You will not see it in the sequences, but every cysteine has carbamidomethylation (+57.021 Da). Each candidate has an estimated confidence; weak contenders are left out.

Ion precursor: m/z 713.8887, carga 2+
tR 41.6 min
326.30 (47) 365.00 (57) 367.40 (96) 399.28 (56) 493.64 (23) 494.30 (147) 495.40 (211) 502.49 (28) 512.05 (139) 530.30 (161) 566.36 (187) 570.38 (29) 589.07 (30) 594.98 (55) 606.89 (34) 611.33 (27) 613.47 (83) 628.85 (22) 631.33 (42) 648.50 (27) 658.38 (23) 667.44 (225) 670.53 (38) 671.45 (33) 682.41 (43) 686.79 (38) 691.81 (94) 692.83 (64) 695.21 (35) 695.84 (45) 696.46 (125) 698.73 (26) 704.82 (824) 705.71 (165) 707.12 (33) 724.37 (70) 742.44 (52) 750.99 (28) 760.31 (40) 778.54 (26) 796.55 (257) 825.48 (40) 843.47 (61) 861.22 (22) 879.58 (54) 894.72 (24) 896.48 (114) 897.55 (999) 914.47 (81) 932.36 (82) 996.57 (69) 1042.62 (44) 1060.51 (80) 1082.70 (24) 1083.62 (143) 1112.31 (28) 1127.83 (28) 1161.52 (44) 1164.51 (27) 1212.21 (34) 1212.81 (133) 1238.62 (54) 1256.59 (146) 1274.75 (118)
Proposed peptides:
1. ITESVTETAQTIK[Label:13C(6)]	99%
Mods: a heavy SILAC label on K13 | Calculated monoisotopic mass: 1425.7658 Da | Matched intensity: 70% | Bond coverage: 11 of 12 | Protein match: Synapse-associated protein 1 (Syap1, Q9D5V6) | Precursor neutral mass: 1425.763 Da
Assignments:
326.30 → b3-H2O
367.40 → y3
495.40 → y4
530.30 → b5
566.36 → y5
606.89 → y11²⁺
613.47 → b6-H2O
631.33 → b6
667.44 → y6
704.82 → prec-H2O²⁺
742.44 → b7-H2O
760.31 → b7
778.54 → y7-H2O
796.55 → y7
843.47 → b8-H2O
879.58 → y8-H2O
897.55 → y8
914.47 → b9-H2O
932.36 → b9
996.57 → y9
1042.62 → b10-H2O
1060.51 → b10
1083.62 → y10
1161.52 → b11
1212.81 → y11
1256.59 → b12-H2O
1274.75 → b12

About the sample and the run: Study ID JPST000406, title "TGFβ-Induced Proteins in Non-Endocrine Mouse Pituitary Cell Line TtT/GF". Origin (species): Mus musculus. The sample: strain: TtT/GF; material: cultured cells; silac mix: vehicle (light) and TGFβ (heavy); fraction: fraction 4. The digestion used trypsin. Acquisition instrument: LTQ Orbitrap. Fragment masses are of low resolution, good to about 0.5 m/z.